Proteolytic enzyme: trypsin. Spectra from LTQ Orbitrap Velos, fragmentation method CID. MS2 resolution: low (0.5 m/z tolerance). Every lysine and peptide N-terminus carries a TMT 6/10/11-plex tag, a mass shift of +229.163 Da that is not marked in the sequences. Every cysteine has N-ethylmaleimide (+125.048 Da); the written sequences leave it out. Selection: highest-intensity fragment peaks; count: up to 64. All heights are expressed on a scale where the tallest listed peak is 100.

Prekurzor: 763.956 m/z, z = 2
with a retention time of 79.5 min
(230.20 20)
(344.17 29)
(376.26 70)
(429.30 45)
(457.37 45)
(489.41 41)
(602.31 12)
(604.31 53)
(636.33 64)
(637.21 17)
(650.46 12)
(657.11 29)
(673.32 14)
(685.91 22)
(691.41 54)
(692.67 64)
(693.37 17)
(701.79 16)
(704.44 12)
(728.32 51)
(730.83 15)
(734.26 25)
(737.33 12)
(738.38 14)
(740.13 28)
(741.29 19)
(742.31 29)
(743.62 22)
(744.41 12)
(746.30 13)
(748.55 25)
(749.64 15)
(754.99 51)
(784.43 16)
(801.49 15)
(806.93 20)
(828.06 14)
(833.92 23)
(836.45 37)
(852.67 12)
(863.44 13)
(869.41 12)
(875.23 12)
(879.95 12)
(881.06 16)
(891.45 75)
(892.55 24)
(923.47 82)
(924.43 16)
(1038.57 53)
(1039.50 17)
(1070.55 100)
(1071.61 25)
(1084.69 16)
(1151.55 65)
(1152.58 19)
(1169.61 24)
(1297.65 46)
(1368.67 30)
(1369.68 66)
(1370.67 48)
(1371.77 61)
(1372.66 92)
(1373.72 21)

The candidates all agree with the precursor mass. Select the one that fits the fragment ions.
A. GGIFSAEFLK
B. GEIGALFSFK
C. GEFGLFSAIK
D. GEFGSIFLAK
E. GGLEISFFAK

(A)
Per candidate, the matched b and y ions number 13 for A, 3 for B, 4 for C, 2 for D and 7 for E.

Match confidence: 99%
Ions assigned: 344.17 b2 | 376.26 y1 | 429.30 a3 | 457.37 b3 | 489.41 y2 | 604.31 b4 | 636.33 y3 | 637.21 y3 iso1 | 673.32 b5-18 | 691.41 b5 | 754.99 precursor-18^2 | 836.45 y5 | 863.44 a7 | 891.45 b7 | 892.55 b7 iso1 | 923.47 y6 | 924.43 y6 iso1 | 1038.57 b8 | 1039.50 b8 iso1 | 1070.55 y7 | 1071.61 y7 iso1 | 1151.55 b9 | 1152.58 b9 iso1